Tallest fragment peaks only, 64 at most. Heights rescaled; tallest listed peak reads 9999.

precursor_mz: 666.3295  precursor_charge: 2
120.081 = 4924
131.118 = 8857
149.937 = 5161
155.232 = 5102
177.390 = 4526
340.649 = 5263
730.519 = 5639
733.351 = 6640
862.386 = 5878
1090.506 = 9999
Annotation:
y5 733.351
y6 862.386
y8 1090.506
immonium F 120.081
Likeliest peptide: LQDIEFEYFK
Match probability: 90%
Other contenders: none found
Precursor error: -0.1 ppm | Cleavages seen: 3 of 9 | Stretches of unproven order: L1-Q2, D3-I4, F6-K10

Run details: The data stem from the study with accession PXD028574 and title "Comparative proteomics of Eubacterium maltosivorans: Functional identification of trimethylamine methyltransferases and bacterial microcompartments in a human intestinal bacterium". The sample was taken from Eubacterium maltosivorans. Protease: trypsin. Fragmentation: HCD; instrument: Orbitrap Exploris 480.